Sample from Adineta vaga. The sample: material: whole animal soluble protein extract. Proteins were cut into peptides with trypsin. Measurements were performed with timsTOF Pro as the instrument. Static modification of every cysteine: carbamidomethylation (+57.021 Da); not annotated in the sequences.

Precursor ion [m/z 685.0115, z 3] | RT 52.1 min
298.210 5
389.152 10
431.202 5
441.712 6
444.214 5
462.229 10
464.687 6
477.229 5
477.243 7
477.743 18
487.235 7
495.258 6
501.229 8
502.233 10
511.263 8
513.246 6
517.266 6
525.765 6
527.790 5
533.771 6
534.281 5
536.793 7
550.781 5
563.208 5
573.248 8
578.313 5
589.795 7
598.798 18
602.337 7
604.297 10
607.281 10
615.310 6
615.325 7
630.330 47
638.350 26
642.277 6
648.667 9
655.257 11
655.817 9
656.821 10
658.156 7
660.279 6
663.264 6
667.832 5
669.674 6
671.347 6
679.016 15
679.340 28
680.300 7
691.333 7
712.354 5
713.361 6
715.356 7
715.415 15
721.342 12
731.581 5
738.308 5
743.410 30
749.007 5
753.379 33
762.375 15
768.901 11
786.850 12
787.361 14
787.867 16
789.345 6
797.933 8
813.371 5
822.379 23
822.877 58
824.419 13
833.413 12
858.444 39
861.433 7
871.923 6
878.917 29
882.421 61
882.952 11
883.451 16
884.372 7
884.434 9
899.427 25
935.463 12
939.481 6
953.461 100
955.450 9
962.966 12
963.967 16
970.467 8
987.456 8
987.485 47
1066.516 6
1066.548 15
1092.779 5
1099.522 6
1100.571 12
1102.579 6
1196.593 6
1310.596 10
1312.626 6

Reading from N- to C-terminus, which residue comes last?
Lysine [K].

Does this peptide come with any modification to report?
No, none.

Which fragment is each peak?
638.350: y5
753.379: y6
882.421: y7
441.712: y7++
953.461: y8
477.229: y8++
1066.548: y9
533.771: y9++
1310.596: y11
655.817: y11++
712.354: y12++
768.901: y13++
833.413: y14++
882.952: y15++
962.966: y16++
630.330: b5
743.410: b6
858.444: b7
987.485: b8
1100.571: b9
550.781: b9++
935.463: y8-H2O
824.419: y14-H2O++
970.467: b8-NH3
871.923: b15-NH3++
602.337: a5
715.415: a6
679.016: precursor-H2O+++
679.340: precursor-NH3+++
389.152: CVE internal
502.233: CVEL internal
883.451: y15++ isotope

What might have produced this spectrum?
KCVELIDEIAEDKESFK
ID confidence: 0.99